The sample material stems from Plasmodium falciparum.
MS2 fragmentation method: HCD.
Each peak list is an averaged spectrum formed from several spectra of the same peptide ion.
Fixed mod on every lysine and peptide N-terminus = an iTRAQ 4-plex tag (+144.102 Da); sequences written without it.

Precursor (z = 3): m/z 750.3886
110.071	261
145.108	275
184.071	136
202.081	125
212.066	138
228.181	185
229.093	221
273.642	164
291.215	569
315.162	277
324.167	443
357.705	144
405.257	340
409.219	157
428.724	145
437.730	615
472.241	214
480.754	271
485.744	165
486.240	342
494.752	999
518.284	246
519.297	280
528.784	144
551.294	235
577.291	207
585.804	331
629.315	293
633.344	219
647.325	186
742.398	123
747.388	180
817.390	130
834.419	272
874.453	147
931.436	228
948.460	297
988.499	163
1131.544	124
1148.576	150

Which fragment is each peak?
y1 291.215, y2 405.257, y3 519.297, y4 633.344, y5 747.388, y6 834.419, y7 948.460, y9 1148.576, b2 409.219, b3^2 273.642, b4 647.325, b4^2 324.167, b6 874.453, b6^2 437.730, b7 988.499, b7^2 494.752, b8^2 551.294, y6-NH3 817.390, y7-NH3 931.436, y9-NH3 1131.544, b4-H2O 629.315, b4-H2O^2 315.162, b5-H2O 742.398, b6-H2O^2 428.724, b7-H2O^2 485.744, b7-NH3^2 486.240, b9-H2O^2 585.804, a3 518.284, int. NS-H2O 184.071, int. NS 202.081, int. NN 229.093, Imm-H 110.071, tag ion 145.108

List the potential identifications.
TYHTLNNLSLNSNNNNK (99%)